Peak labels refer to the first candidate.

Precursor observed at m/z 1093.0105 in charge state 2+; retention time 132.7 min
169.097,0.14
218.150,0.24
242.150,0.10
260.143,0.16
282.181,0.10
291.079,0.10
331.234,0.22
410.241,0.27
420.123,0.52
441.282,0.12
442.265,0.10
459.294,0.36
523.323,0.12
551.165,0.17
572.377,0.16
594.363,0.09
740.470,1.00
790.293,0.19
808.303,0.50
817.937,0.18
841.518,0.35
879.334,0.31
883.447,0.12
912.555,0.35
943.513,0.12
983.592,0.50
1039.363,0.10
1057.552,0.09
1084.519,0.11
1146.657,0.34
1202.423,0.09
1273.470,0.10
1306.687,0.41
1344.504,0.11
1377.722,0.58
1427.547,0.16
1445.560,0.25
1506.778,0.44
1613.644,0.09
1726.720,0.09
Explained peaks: {"218.150": "y2 +AK", "331.234": "y3 +L", "459.294": "y4 +Q", "572.377": "y5 +I", "740.470": "y7 +PA", "841.518": "y8 +T", "912.555": "y9 +A", "983.592": "y10 +A", "1146.657": "y11 +Y", "1306.687": "y12 +C[Carbamidomethyl]", "1377.722": "y13 +A", "1506.778": "y14 +E", "817.937": "y15++ +K", "883.447": "y16++ +M", "291.079": "b2 +C[Pyro-carbamidomethyl]F", "420.123": "b3 +E", "551.165": "b4 +M", "808.303": "b6 +KE", "879.334": "b7 +A", "1039.363": "b8 +C[Carbamidomethyl]", "1202.423": "b9 +Y", "1273.470": "b10 +A", "1344.504": "b11 +A", "1445.560": "b12 +T", "1613.644": "b14 +PA", "1726.720": "b15 +I", "441.282": "y4-H2O", "442.265": "y4-NH3", "790.293": "b6-H2O", "1427.547": "b12-H2O", "169.097": "internal PA", "242.150": "internal IQ", "260.143": "internal MK", "282.181": "internal PAI", "410.241": "internal PAIQ", "523.323": "internal PAIQL", "594.363": "internal PAIQLA"}
Likeliest peptide: C[Pyro-carbamidomethyl]FEMKEAC[Carbamidomethyl]YAATPAIQLAK (prob. 0.75); or another sequence or form (prob. 0.25)
Precursor neutral mass: 2184.006 Da

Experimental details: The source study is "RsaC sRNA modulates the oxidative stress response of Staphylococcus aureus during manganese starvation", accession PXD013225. This sample is of Staphylococcus aureus origin. Experimental condition: material: cytoplasmic proteins; method: label-free nanoLC-MS/MS. Digest: trypsin.